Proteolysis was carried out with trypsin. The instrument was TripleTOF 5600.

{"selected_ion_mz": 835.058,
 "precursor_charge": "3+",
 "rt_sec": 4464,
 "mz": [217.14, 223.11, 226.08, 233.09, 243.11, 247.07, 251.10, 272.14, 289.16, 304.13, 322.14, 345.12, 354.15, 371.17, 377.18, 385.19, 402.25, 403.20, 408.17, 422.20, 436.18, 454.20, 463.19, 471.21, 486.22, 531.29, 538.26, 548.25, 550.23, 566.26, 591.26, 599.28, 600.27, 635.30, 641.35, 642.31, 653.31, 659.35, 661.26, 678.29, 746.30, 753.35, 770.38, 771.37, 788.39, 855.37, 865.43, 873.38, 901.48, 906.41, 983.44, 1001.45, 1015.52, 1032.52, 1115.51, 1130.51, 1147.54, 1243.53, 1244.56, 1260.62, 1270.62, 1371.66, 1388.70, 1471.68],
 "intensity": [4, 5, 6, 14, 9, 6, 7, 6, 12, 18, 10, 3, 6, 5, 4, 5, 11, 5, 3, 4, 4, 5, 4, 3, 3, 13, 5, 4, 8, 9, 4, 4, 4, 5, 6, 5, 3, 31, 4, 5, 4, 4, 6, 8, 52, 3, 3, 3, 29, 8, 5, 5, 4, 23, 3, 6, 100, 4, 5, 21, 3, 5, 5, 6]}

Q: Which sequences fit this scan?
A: YSAMLSGYQNQIDMLEQELNR
Reliability: confident
Other possibilities: -

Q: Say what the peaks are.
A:
y2 289.16
y3 402.25
y4 531.29
y5 659.35
y6 788.39
y7 901.48
y8 1032.52
y9 1147.54
y10 1260.62
y11 1388.70
b2 251.10
b3 322.14
b5 566.26
b6 653.31
b8 873.38
b9 1001.45
b11 1243.53
b13 1471.68
y2-NH3 272.14
y5-H2O 641.35
y5-NH3 642.31
y6-H2O 770.38
y6-NH3 771.37
y9-NH3 1130.51
y11-NH3 1371.66
b2-H2O 233.09
b3-H2O 304.13
b5-H2O 548.25
b6-H2O 635.30
b8-H2O 855.37
b9-H2O 983.44
a2 223.11
internal QN 243.11
internal DM 247.07

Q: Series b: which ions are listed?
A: b2, b3, b5, b6, b8, b9, b11 and b13.